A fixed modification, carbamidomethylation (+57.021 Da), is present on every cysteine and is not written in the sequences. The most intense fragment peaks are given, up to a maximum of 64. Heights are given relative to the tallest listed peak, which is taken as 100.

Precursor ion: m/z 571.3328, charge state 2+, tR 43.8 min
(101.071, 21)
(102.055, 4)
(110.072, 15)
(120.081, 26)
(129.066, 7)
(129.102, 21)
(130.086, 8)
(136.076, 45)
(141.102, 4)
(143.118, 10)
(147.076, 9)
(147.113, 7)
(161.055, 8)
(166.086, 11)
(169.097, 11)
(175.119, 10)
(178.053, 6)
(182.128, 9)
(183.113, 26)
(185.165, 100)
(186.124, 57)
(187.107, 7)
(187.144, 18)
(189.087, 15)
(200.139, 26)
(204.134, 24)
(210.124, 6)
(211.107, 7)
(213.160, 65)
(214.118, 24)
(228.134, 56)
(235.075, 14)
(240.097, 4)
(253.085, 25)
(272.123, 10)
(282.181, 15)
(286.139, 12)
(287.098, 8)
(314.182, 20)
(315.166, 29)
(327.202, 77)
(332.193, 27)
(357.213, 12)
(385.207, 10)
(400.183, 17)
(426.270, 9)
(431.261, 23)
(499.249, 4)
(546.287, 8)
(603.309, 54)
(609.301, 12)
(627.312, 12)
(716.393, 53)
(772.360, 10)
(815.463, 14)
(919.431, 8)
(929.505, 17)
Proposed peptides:
1. VLNVIGDVQGK - 99%
Calculated mass: 1140.6503 Da; Precursor error: +0.7 ppm; Intensity explained: 68%; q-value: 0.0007; Measured neutral mass: 1140.651 Da; Peptide ends: one end was not made by the enzyme
Peak identities:
m/z 101.07: imm. Q
m/z 129.10: y1-H2O+
m/z 130.09: y1-NH3+
m/z 147.11: y1+
m/z 185.17: a2+
m/z 186.12: y2-H2O+
m/z 187.11: y2-NH3+
m/z 200.14: int. LN-CO
m/z 204.13: y2+
m/z 213.16: b2+
m/z 214.12: int. NV
m/z 228.13: int. LN
m/z 272.12: int. GDV
m/z 286.14: int. IGD
m/z 314.18: y3-H2O+
m/z 315.17: y3-NH3+
m/z 327.20: b3+
m/z 332.19: y3+
m/z 385.21: int. VIGD
m/z 400.18: int. GDVQ
m/z 426.27: b4+
m/z 431.26: y4+
m/z 546.29: y5+
m/z 603.31: y6+
m/z 716.39: y7+
m/z 815.46: y8+
m/z 929.51: y9+

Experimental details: Sample source (organism): Synechococcus elongatus PCC 7942 = FACHB-805. Sample conditions: strain: PCC 7942; material: isolated thylakoid membranes; genotype: wild type; medium: BG11; treatment: growth light (40 µmol photons m-2 s-1); time: 14 days. enzyme=trypsin. The mass spectrometer used for acquisition was Q Exactive.